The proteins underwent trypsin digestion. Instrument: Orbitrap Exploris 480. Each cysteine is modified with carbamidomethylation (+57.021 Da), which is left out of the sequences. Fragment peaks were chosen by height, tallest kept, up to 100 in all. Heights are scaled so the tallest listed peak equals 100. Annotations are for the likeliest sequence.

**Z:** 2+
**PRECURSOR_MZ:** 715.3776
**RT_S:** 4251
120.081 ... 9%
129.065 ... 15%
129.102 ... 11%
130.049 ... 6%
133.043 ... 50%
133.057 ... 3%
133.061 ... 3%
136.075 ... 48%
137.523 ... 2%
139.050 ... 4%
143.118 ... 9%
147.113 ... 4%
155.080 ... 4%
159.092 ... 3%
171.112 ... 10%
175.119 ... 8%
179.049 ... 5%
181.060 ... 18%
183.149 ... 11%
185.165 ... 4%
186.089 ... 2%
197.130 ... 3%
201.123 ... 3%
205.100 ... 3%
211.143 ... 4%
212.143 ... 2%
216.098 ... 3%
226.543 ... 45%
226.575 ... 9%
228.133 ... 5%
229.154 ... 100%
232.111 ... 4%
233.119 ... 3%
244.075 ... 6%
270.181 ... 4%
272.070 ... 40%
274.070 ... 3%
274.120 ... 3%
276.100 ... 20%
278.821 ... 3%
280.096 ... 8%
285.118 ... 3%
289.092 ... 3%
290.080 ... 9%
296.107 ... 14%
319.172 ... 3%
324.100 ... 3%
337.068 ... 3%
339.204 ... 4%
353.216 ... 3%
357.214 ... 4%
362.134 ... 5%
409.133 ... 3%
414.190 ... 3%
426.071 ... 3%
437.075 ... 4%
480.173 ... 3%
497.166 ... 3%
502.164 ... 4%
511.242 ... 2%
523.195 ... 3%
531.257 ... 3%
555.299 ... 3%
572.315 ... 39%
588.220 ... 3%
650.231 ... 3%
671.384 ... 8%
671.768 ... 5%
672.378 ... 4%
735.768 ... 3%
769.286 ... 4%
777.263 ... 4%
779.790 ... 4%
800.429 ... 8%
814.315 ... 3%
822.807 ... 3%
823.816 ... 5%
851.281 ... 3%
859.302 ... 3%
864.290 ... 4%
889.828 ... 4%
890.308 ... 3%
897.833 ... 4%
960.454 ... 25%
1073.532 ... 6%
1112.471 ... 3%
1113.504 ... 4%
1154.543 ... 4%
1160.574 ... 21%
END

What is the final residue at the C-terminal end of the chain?
Arginine, i.e. R.

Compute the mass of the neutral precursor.
(m/z − 1.00728) × 2 = 1428.741 Da.

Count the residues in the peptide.
Residues: 14.

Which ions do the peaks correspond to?
175.119: y_1 +R
319.172: y_3 +SG
572.315: y_6 +PGV
671.384: y_7 +V
800.429: y_8 +E
960.454: y_9 +C
1073.532: y_10 +L
1160.574: y_11 +S
171.112: b_2 +GL
270.181: b_3 +V
357.214: b_4 +S
339.204: b_4-H2O
143.118: a_2
133.043: C(cam) immonium

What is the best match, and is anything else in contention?
GLVSLCEVPGVSGR, probability 99%